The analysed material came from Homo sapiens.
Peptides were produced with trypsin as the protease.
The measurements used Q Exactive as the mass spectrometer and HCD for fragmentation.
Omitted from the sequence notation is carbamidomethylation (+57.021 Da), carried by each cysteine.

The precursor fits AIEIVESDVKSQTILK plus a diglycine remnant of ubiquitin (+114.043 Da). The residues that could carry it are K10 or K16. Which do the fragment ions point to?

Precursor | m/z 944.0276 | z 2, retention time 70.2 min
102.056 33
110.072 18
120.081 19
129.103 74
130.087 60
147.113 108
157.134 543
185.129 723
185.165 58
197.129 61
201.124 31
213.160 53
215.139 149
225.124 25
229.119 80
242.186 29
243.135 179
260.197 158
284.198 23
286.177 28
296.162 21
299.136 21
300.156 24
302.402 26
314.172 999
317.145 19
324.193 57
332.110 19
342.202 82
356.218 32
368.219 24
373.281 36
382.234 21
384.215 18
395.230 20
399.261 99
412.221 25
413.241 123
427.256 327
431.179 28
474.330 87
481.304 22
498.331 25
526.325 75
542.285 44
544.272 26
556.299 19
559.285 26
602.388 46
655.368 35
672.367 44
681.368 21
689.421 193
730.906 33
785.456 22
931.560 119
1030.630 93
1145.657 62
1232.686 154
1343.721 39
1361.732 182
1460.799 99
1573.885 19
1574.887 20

A fit to y1 at 147.113, y2 at 260.197 and y6 at 689.421 is obtained with K10 and not with K16. Answer: K10 (AIEIVESDVK[GG]SQTILK).

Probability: 99%
Labelled peaks:
ion	m/z
imm. E	102.056
y1-H2O	129.103
y1-NH3	130.087
y1	147.113
a2	157.134
b2	185.129
internal IV-CO	185.165
internal TI-H2O	197.129
internal VE-CO	201.124
internal IV	213.160
internal TI	215.139
internal IE-H2O	225.124
internal VE	229.119
y2-H2O	242.186
internal IE	243.135
y2	260.197
a3	286.177
b3-H2O	296.162
internal SQT-H2O	299.136
b3	314.172
internal SQT	317.145
internal EIV-H2O	324.193
internal ESD	332.110
internal EIV	342.202
internal IEI	356.218
y3	373.281
a4	399.261
b4	427.256
internal VESD	431.179
y4	474.330
a5	498.331
b5	526.325
internal SDVK[GG]	544.272
internal K[GG]SQT	559.285
y5	602.388
b6	655.368
y11-H2O++	672.367
y11++	681.368
y6	689.421
y12++	730.906
y7	931.560
y8	1030.630
y9	1145.657
y10	1232.686
y11-H2O	1343.721
y11	1361.732
y12	1460.799
y13	1573.885
y13 isotope	1574.887